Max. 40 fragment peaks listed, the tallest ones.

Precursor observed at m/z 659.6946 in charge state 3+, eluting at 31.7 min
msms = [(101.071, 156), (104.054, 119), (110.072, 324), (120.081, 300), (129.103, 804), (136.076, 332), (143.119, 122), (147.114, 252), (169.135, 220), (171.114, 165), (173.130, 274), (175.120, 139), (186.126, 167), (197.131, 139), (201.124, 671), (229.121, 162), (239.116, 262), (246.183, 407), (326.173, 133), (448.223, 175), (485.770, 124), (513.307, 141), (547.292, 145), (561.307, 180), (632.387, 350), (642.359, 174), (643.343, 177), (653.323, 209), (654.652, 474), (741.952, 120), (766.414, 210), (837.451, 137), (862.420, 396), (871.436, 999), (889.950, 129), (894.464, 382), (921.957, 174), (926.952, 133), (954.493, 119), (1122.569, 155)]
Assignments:
- y_1, 147.11
- y_2, 246.18
- y_5, 653.32
- y_6, 766.41
- y_7, 837.45
- y_8, 894.46
- y_10, 1122.57
- b_2, 229.12
- b_5, 513.31
- b_9^2, 485.77
- y_1-H2O, 129.10
- a_2, 201.12
- immonium Y, 136.08
Proposed sequence: DLGKVDKVDLGAIYEDVK 0.99
Modifications: none; Mass error: +7.8 ppm; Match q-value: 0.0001; Neutral mass: 1976.062 Da; Order not fixed by the main ion series: D1-L2, G3-V5, D6-V8, Y14-D16

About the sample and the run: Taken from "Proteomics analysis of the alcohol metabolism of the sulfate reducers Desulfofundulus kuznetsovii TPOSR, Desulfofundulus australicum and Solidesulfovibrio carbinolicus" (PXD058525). Sample conditions: material: cells; genotype: wild type; treatment: electron donor: methanol; dose: 20 mM; medium: sulfate basal medium with cobalt and vitamin B12; time: mid-exponential phase. Digestion was done with trypsin. The peptide ions were fragmented by HCD; the mass spectrometer was Orbitrap Exploris 480.